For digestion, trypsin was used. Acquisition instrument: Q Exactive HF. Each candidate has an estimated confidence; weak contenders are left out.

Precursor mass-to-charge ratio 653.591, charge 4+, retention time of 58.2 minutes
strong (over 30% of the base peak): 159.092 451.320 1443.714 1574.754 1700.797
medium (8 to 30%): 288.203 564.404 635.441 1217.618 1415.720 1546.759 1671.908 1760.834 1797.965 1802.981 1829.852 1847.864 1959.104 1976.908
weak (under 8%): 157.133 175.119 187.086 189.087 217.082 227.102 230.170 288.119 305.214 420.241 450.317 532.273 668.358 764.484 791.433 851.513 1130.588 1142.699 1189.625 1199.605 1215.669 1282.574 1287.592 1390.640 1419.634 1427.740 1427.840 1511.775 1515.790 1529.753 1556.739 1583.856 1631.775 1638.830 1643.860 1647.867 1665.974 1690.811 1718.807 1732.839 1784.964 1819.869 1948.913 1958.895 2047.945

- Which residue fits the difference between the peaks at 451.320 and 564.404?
  The residue matching the gap of 113.084 is leucine or isoleucine (L/I), residue mass 113.084.

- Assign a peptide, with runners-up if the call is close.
  [TMTpro]-DNTRPGANSPEMWSEAIK[TMTpro] 99%

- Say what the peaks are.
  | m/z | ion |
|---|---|
| 451.320 | y1 |
| 564.404 | y2 |
| 635.441 | y3 |
| 764.484 | y4 |
| 851.513 | y5 |
| 420.241 | b1 |
| 791.433 | b4 |
| 1130.588 | b8 |
| 1217.618 | b9 |
| 1443.714 | b11 |
| 1574.754 | b12 |
| 1760.834 | b13 |
| 1847.864 | b14 |
| 1976.908 | b15 |
| 2047.945 | b16 |
| 1199.605 | b9-H2O |
| 1556.739 | b12-H2O |
| 1829.852 | b14-H2O |
| 1958.895 | b15-H2O |
| 1189.625 | a9 |
| 1415.720 | a11 |
| 1546.759 | a12 |
| 1732.839 | a13 |
| 1819.869 | a14 |
| 1948.913 | a15 |
| 189.087 | int(SE-CO) |
| 217.082 | int(SE) |
| 227.102 | int(PE) |
| 288.119 | int(SEA) |
| 159.092 | W immonium |
| 305.214 | whole tag |
Looks chimeric with: [TMTpro]-AYEVLK[TMTpro]DEDLR (3+, m/z 653.71): y1 175.119, y2 288.203, y4 532.273, b3 668.358, b7 1427.840, y10 1583.856, b9 1671.908